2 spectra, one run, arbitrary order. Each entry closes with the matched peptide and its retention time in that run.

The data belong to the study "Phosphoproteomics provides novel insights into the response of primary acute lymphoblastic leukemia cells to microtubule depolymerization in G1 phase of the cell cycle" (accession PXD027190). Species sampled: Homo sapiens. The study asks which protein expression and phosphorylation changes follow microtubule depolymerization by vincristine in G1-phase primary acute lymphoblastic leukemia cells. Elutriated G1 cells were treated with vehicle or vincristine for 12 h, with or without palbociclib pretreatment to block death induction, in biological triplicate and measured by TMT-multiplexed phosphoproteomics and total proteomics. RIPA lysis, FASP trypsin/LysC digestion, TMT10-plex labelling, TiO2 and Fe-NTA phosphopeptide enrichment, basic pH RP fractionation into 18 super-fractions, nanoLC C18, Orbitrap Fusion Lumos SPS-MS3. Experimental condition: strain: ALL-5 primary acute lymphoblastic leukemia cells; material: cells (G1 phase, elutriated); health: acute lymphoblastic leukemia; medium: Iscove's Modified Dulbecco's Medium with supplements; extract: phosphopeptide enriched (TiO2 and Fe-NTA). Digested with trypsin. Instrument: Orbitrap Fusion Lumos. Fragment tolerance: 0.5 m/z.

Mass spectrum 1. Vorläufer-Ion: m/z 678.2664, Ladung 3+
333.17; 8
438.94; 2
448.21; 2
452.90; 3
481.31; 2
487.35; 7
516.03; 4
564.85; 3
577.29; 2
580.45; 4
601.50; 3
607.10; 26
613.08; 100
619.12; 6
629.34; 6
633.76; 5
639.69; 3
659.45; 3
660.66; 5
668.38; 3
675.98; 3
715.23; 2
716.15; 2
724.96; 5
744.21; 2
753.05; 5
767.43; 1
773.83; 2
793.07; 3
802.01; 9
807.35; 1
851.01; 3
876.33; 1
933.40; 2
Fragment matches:
333.17	y3
438.94	y8-H3PO4 2+
452.90	b7-H3PO4 2+
487.35	b2
564.85	b9-H3PO4 2+
629.34	b10-H3PO4 2+
668.38	y11 2+
724.96	y14-H3PO4 2+
744.21	b12-H3PO4 2+
767.43	b6-H3PO4
802.01	b13-H3PO4 2+
851.01	b13 2+
876.33	y8-H3PO4
933.40	y9-H3PO4
Match: [TMT6plex]-QEPGGS[Phospho]HGS[Phospho]ETEDTGR (confidence 0.98)
tR = 13.5 min

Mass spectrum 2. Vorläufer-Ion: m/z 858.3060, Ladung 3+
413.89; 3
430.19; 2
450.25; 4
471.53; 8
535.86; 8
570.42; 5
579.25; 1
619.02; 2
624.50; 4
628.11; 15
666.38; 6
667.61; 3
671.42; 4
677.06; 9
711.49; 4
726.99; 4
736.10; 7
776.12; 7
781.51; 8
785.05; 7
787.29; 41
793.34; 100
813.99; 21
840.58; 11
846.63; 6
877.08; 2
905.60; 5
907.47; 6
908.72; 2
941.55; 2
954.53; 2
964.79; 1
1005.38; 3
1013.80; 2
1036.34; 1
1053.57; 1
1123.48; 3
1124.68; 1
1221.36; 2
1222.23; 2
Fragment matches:
413.89	b6 2+
450.25	y4
471.53	b7 2+
535.86	b8 2+
570.42	b9-H3PO4 2+
624.50	b4
628.11	b10-H3PO4 2+
666.38	y6
671.42	b11-H3PO4 2+
677.06	b10 2+
711.49	b5
736.10	b12-H3PO4 2+
781.51	y7
785.05	b12 2+
905.60	b15-H3PO4 2+
907.47	y9-H3PO4
941.55	b7
1005.38	y9
1013.80	b17-H3PO4 2+
1123.48	y11-H3PO4
1221.36	y11
1222.23	y11 isotope
Match: [TMT6plex]-AEGHSDDES[Phospho]DSEGS[Phospho]DSESTSR (confidence 0.95)
tR = 12.8 min